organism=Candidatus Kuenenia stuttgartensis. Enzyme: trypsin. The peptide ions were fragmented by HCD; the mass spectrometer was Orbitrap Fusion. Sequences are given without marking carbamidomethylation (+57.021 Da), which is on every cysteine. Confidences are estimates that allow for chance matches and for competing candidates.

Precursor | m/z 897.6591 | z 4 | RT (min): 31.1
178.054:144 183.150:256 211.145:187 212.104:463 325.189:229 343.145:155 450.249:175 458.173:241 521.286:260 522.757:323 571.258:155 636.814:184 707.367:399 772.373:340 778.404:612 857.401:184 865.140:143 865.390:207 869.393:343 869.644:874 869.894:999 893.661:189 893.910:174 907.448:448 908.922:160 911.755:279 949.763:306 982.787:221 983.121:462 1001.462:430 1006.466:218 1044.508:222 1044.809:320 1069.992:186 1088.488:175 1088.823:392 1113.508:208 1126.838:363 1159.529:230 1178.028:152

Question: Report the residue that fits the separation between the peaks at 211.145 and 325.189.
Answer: The gap comes to 114.044. The residue that fits is asparagine (N), residue mass 114.043.

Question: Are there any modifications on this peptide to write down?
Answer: No, there is none to report.

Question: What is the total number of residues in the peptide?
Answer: The peptide is 33 residues long.

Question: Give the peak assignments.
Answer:
y4 450.249
y5 521.286
y6 707.367
y7 778.404
y8 907.448
y9 1044.508
y9++ 522.757
y10 1159.529
y11++ 636.814
y14++ 772.373
y17++ 908.922
y19++ 1001.462
y20++ 1069.992
y21++ 1113.508
y22++ 1178.028
y26+++ 949.763
y27+++ 982.787
y28+++ 1006.466
y29+++ 1044.809
y30+++ 1088.488
y32++++ 869.393
b2 211.145
b3 325.189
b5 571.258
a2 183.150
int. PN 212.104
int. PNM 343.145
int. PNMD 458.173
y32++++ isotope 869.644
y32++++ 2nd isotope 869.894
y27+++ isotope 983.121
y30+++ isotope 1088.823

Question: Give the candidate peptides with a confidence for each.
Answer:
- LPNMDAVDYTLESHGQTGDVGDLDHEAWAFAGR (0.99)